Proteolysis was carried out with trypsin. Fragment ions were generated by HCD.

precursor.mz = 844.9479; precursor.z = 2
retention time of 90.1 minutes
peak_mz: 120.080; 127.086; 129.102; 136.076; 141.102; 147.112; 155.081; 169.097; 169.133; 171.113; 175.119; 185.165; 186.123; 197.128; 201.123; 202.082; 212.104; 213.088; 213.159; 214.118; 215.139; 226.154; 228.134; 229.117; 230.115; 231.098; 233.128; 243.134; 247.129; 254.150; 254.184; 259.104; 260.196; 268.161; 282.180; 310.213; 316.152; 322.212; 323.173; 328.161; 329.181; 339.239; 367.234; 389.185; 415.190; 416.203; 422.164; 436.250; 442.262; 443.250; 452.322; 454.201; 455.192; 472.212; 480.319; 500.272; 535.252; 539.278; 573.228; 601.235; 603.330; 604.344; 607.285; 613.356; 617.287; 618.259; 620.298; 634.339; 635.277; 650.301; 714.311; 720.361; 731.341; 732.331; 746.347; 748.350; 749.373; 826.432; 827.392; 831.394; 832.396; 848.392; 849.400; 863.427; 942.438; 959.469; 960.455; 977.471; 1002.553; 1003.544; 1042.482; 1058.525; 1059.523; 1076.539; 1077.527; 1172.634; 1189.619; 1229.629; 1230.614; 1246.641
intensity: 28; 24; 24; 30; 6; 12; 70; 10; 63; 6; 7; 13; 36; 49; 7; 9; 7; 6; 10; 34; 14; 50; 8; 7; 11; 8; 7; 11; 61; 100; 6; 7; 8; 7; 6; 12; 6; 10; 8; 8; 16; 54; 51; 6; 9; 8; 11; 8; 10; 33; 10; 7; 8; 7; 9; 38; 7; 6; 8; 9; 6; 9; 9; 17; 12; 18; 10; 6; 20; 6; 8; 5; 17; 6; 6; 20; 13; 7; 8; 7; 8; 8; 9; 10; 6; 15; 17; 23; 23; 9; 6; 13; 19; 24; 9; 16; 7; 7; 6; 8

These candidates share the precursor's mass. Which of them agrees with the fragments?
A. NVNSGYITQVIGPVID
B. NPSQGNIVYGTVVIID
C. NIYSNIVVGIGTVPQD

Option A. The matched b and y ions number 15 for A, 3 for B and 1 for C.

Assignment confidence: 99%
Matched peaks:
imm. Y	136.076
a2	186.123
b2	214.118
y2-18	229.117
y2	247.129
GPV internal	254.150
NSG internal	259.104
PVI internal	310.213
b3	328.161
TQV internal	329.181
VIGP internal	367.234
b4	415.190
NSGY internal	422.164
ITQV internal	442.262
y4	443.250
b5-18	454.201
b5-17	455.192
b5	472.212
y5	500.272
a6	607.285
y6	613.356
b6-17	618.259
b6	635.277
a7	720.361
b7-17	731.341
b7	748.350
b8-18	831.394
b8-17	832.396
b8	849.400
b9-18	959.469
b9-17	960.455
b9	977.471
b10-18	1058.525
b10-17	1059.523
b10	1076.539
b11	1189.619
b12-17	1229.629
b12	1246.641